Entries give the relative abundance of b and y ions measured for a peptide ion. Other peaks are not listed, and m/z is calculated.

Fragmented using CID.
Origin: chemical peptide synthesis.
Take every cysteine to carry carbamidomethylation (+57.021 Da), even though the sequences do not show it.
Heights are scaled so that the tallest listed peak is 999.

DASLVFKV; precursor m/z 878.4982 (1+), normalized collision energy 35
246.18	8	y2
274.10	67	b3
387.19	373	b4
393.25	722	y3
486.26	999	b5
492.32	248	y4
605.40	248	y5
633.32	577	b6
692.43	194	y6
761.42	194	b7
763.47	565	y7

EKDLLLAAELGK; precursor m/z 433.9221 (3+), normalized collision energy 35
147.11	9	y1
159.11	1	y3^2
187.09	3	b3^2
204.13	58	y2
223.63	6	y4^2
243.63	2	b4^2
258.14	7	b2
259.15	65	y5^2
294.67	527	y6^2
300.17	81	b5^2
317.22	78	y3
351.21	834	y7^2
356.72	362	b6^2
392.23	285	b7^2
407.76	14	y8^2
427.75	8	b8^2
446.26	236	y4
486.26	25	b4
492.27	35	b9^2
517.30	691	y5
521.81	1	y10^2
548.82	48	b10^2
577.33	18	b11^2
588.34	999	y6
599.34	226	b5
701.42	223	y7
712.42	115	b6
783.46	22	b7
814.50	1	y8
854.50	1	b8
983.54	7	b9

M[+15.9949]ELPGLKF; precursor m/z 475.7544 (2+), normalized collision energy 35
166.09	56	y1
277.09	288	b2
281.17	32	y5^2
294.18	160	y2
337.72	5	y6^2
390.17	567	b3
393.21	27	b7^2
402.24	12	y7^2
407.27	19	y3
464.29	33	y4
487.22	5	b4
544.24	14	b5
561.34	999	y5
657.33	265	b6
674.42	236	y6
785.42	75	b7
803.47	21	y7

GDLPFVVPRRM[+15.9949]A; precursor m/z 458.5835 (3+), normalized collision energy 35
173.06	9	b2
197.10	1	y3^2
275.15	1	y4^2
286.14	86	b3
323.68	9	y5^2
373.21	42	y6^2
383.19	6	b4
393.19	1	y3
422.74	21	y7^2
496.28	353	y8^2
530.26	1	b5
544.81	999	y9^2
601.35	129	y10^2
629.33	4	b6
642.85	1	b11^2
728.40	1	b7
745.41	1	y6

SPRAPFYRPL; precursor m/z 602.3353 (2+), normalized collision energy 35
185.09	8	b2
229.15	133	y2
255.15	14	b5^2
328.68	3	b6^2
341.19	109	b3
348.20	5	y5^2
385.26	33	y3
396.72	50	y6^2
410.21	14	b7^2
412.23	62	b4
432.24	8	y7^2
488.26	999	b8^2
509.28	16	b5
510.29	259	y8^2
536.79	185	b9^2
548.32	40	y4
558.82	100	y9^2
656.35	109	b6
695.39	36	y5
792.44	523	y6
819.41	168	b7
863.48	379	y7
975.52	14	b8
1019.58	5	y8
1072.57	4	b9
1116.63	1	y9